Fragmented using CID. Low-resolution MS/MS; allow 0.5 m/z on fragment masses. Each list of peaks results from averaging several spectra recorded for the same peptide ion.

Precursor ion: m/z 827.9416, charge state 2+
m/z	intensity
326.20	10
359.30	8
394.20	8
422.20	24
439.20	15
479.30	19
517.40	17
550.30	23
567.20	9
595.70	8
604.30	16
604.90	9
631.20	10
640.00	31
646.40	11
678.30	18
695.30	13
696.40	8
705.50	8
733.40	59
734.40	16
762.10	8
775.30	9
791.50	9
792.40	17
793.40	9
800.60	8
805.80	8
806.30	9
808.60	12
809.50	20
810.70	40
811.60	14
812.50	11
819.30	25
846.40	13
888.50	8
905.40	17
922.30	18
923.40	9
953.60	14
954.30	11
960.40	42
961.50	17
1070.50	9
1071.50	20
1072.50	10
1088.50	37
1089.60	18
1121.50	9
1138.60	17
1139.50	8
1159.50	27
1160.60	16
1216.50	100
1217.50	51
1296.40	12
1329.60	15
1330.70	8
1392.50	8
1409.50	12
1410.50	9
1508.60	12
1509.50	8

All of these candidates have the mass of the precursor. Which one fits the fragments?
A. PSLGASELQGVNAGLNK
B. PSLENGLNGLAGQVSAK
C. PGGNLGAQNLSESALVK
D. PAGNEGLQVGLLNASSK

Final answer: C, PGGNLGAQNLSESALVK. In terms of matched b and y ions, the counts are 1 for A, 1 for B, 20 for C and 3 for D.

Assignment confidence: 0.99
What each peak is:
359.30: y3
517.40: y5
646.40: y6
733.40: y7
846.40: y8
960.40: y9
1088.50: y10
1159.50: y11
1216.50: y12
1329.60: y13
326.20: b4
439.20: b5
567.20: b7
695.30: b8
809.50: b9
922.30: b10
1138.60: b12
1296.40: b14
1409.50: b15
1508.60: b16
1070.50: y10-H2O
1071.50: y10-NH3
422.20: b5-NH3
479.30: b6-NH3
550.30: b7-NH3
678.30: b8-NH3
792.40: b9-NH3
905.40: b10-NH3
1121.50: b12-NH3
1392.50: b15-NH3
734.40: y7 isotope
793.40: b9-NH3 isotope
923.40: b10 isotope
961.50: y9 isotope
1072.50: y10-NH3 isotope
1089.60: y10 isotope
1139.50: b12 isotope
1160.60: y11 isotope
1217.50: y12 isotope
1330.70: y13 isotope
1410.50: b15 isotope
1509.50: b16 isotope